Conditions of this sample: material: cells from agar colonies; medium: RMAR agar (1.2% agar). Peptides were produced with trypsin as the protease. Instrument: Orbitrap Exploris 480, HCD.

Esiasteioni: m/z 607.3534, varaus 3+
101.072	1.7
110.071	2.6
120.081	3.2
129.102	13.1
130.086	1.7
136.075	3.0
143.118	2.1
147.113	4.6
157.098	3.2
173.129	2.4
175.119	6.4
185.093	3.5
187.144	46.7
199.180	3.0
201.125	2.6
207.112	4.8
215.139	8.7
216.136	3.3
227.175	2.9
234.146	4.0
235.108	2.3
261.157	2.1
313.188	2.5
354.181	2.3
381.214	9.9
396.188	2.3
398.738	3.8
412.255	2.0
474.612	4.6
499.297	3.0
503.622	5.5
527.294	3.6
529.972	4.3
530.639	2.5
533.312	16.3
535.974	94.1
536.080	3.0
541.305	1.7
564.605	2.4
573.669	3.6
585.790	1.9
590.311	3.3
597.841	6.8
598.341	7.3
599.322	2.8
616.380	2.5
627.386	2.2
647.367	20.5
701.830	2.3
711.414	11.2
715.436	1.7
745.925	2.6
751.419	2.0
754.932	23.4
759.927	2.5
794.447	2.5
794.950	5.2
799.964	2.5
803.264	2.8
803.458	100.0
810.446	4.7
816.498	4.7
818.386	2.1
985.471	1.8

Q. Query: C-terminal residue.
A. The residue is arginine (R).

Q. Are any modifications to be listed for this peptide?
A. Nope.

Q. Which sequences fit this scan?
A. TLPSKVEVRPSVPPSAR
Match confidence: high

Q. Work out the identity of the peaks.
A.
- 157.098: internal-PS-CO
- 175.119: y1
- 185.093: internal-PS
- 187.144: a2
- 207.112: y4-NH3²⁺
- 215.139: b2
- 216.136: internal-SK
- 313.188: internal-PSK
- 381.214: b4-H2O
- 412.255: internal-PSKV
- 503.622: y14³⁺
- 527.294: y5
- 533.312: y10²⁺
- 535.974: y15³⁺
- 573.669: y16³⁺
- 597.841: b11²⁺
- 598.341: b11²⁺ M+1
- 711.414: y13²⁺
- 745.925: y14-H2O²⁺
- 754.932: y14²⁺
- 794.447: y15-H2O²⁺
- 794.950: y15-NH3²⁺
- 803.458: y15²⁺
- 810.446: y8